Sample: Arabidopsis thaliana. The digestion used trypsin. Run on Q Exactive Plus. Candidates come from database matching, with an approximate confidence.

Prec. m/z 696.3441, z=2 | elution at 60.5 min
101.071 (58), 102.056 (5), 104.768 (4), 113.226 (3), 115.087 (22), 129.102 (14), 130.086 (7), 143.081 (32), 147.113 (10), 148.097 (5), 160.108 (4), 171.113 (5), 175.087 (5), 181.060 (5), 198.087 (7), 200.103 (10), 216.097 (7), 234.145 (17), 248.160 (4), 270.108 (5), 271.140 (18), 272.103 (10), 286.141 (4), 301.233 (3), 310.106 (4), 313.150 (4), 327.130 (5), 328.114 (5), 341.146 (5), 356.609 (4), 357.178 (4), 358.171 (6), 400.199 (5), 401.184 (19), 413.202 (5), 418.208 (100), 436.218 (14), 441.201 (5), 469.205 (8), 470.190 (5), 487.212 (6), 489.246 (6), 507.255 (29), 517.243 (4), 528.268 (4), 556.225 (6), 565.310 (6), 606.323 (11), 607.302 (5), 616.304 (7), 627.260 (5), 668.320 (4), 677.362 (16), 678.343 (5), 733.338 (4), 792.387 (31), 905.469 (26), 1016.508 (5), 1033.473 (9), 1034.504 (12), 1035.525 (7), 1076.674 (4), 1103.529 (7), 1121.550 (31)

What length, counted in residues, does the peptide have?
It contains 13 residues.

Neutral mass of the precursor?
1390.674 Da, i.e. (m/z − 1.00728) × 2.

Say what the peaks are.
147.113 [y1+ +K], 234.145 [y2+ +S], 436.218 [y3+ +W[+15.9949]], 507.255 [y4+ +A], 606.323 [y5+ +V], 677.362 [y6+ +A], 792.387 [y7+ +D], 905.469 [y8+ +I], 1034.504 [y9+ +E], 1121.550 [y10+ +S], 143.081 [b2+ +AA], 271.140 [b3+ +Q], 358.171 [b4+ +S], 487.212 [b5+ +E], 129.102 [y1-H2O+], 130.086 [y1-NH3+], 418.208 [y3-H2O+], 489.246 [y4-H2O+], 1016.508 [y9-H2O+], 1103.529 [y10-H2O+], 616.304 [y11-H2O++], 341.146 [b4-NH3+], 469.205 [b5-H2O+], 470.190 [b5-NH3+], 115.087 [a2+], 171.113 [internal AV], 198.087 [internal QS-H2O], 200.103 [internal AQ], 216.097 [internal QS], 286.141 [internal DAV], 357.178 [internal DAVA], 101.071 [Q immonium], 102.056 [E immonium]

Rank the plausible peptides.
1. AAQSEIDAVAW[+15.9949]SK (probable)

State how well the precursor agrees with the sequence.
That is an error of +0.6 ppm, since the calculated m/z is 696.3437.